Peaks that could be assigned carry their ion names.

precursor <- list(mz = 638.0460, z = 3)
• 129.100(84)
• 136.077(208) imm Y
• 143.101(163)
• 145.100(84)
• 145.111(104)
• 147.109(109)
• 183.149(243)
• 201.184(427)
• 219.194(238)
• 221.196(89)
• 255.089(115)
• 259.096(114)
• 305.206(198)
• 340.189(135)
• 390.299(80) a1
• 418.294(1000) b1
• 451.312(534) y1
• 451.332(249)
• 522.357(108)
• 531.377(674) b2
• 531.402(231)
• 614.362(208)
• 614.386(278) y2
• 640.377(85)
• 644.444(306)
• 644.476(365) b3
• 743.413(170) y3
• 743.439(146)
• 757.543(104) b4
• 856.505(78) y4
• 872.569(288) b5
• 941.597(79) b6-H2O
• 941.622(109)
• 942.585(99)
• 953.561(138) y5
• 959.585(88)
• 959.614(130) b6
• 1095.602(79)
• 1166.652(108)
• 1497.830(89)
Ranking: {"[+304.2054]-IILLDSPLEYK[+304.2054]": "firm"}
PTMs: an iTRAQ 8-plex tag on the N-terminus and an iTRAQ 8-plex tag on K11 | Elemental formula: C76[13C]14H150N18[15N]2O24 | Theoretical neutral mass: 1911.1542 Da | Mass error: -19.9 ppm | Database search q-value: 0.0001 | Precursor neutral mass: 1911.116 Da

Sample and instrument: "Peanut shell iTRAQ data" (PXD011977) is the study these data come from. The sample analysed here came from Arachis hypogaea. Recorded for this sample: run type: fraction series; material: shell; extract: high-pH reversed-phase peptide fraction; itraq channels: mixed treatment conditions. Cleaved with trypsin. MS/MS acquired on TripleTOF 5600.